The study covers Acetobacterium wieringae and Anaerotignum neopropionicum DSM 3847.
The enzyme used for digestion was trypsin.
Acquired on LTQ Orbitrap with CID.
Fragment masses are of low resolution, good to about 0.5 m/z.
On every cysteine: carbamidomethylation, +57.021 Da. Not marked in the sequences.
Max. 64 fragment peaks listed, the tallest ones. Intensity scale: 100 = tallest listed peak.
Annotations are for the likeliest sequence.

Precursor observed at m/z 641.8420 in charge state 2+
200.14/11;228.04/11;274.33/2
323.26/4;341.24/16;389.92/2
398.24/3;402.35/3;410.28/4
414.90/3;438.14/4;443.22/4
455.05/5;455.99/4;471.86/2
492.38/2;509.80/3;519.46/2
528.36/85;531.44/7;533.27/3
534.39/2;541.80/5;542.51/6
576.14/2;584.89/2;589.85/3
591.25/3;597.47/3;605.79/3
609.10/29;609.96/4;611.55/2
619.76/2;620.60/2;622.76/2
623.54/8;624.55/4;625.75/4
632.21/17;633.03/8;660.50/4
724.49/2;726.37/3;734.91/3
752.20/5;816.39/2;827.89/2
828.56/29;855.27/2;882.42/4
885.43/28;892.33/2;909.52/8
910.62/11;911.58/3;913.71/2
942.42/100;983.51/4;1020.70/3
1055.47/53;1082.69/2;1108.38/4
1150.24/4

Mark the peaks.
200.14 -> a2, 228.04 -> b2, 323.26 -> b3-H2O, 341.24 -> b3, 398.24 -> b4, 402.35 -> y3, 438.14 -> b5-NH3, 443.22 -> y8 2+, 471.86 -> y9 2+, 528.36 -> y10 2+, 531.44 -> y4, 584.89 -> y11 2+, 623.54 -> b7, 624.55 -> b7 isotope, 660.50 -> y5, 828.56 -> y7, 885.43 -> y8, 942.42 -> y9, 1055.47 -> y10

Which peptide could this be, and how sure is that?
NIIGGPAEEQVR
Confidence: firm, 99%

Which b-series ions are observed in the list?
b2, b3, b4 and b7.

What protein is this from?
Argininosuccinate lyase (argH, A0ABY6HE79, Acetobacterium wieringae), residues 435 to 446 (shared; other genes: 1).